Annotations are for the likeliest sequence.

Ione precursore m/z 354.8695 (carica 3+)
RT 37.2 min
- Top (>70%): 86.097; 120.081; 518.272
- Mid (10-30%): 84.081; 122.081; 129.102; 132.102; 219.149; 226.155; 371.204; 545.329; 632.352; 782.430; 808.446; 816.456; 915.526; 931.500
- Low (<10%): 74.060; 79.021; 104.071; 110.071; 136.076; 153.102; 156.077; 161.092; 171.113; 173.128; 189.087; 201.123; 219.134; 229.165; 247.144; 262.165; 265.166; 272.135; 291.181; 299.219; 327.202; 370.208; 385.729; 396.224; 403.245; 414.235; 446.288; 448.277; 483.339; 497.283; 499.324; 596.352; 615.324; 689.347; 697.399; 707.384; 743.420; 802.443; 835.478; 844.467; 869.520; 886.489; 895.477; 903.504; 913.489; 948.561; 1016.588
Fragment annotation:
- immonium T, 74.060
- immonium K-NH3, 84.081
- immonium L/I, 86.097
- immonium F, 120.081
- y1, 132.102
- int. TS-CO, 161.092
- int. TS, 189.087
- y2-H2O, 201.123
- y2, 219.134
- a2, 219.149
- int. PK, 226.155
- b2, 247.144
- int. RD, 272.135
- int. PKT, 327.202
- int. VRD, 371.204
- b3, 403.245
- int. PKTS, 414.235
- y4, 448.277
- int. RDPK, 497.283
- b4, 518.272
- y5, 545.329
- b5, 615.324
- b6, 743.420
- y7, 816.456
- b7, 844.467
- a8, 903.504
- b8-H2O, 913.489
- y8, 915.526
- b8, 931.500
Match: FVRDPKTSL
ID confidence: confident, 99%
PTMs: none | Precursor mass error: -0.3 ppm | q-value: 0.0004 | Protein match: Kinase suppressor of Ras 1 (KSR1, Q8IVT5) | Species: Homo sapiens

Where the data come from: Organisms in this study: Homo sapiens and Human immunodeficiency virus 1. Conditions of this sample: strain: CD4.221-C*12:02; material: B lymphoblastoid cells; treatment: HIV-1 NL4-3 PolV472A infection; genotype: virus Pol V472A mutant; time: 3 days post infection; extract: HLA class I peptides (W6/32 immunoprecipitation); fraction: even fraction pool. No enzymatic digestion preceded the measurement of these peptides. Measured on Q Exactive HF.